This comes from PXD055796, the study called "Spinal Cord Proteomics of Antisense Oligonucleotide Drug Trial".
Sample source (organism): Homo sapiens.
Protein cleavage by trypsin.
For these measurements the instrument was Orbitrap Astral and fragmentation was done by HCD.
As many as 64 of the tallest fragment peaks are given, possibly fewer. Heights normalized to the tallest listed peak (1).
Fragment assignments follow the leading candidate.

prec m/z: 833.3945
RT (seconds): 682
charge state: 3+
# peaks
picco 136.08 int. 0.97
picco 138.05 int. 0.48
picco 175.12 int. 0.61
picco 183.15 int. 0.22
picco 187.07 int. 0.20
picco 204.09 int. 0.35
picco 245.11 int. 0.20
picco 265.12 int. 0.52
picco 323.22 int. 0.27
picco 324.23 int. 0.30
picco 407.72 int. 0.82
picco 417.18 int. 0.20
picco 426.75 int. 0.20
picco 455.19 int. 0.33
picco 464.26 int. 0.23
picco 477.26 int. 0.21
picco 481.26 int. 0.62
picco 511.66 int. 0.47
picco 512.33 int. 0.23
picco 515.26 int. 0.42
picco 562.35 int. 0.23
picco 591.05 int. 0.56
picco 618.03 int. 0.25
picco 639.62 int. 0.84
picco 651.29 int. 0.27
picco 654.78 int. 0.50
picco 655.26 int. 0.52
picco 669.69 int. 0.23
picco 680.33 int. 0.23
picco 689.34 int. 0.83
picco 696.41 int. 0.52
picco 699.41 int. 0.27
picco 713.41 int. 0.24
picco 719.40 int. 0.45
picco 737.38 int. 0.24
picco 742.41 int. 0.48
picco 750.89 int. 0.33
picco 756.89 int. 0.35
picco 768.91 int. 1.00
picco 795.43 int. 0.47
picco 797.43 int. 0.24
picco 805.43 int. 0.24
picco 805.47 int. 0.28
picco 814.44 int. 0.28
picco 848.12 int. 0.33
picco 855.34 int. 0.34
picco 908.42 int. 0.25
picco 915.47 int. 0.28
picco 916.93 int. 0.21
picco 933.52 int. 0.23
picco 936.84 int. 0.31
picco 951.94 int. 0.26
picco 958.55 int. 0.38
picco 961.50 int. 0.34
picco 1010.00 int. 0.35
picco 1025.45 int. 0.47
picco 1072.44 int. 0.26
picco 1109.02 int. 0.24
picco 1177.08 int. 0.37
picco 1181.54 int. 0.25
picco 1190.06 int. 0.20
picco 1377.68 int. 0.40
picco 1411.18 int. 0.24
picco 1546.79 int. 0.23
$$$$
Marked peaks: 136.08 = Imm-Y, 265.12 = y2-H2O, 407.72 = b5²⁺, 417.18 = int. DFPG, 455.19 = int. DPNQ, 481.26 = b6²⁺, 562.35 = b3, 655.26 = int. PNQDAE, 680.33 = b10-H2O²⁺, 689.34 = b10²⁺, 699.41 = b4, 814.44 = b5, 951.94 = b15²⁺, 961.50 = b6, 1025.45 = y18²⁺, 1181.54 = b19-NH3²⁺, 1190.06 = b19²⁺, 1377.68 = b10
Peptide: [TMTpro]-GSIHDFPGFDPNQDAEALYT, probability 0.80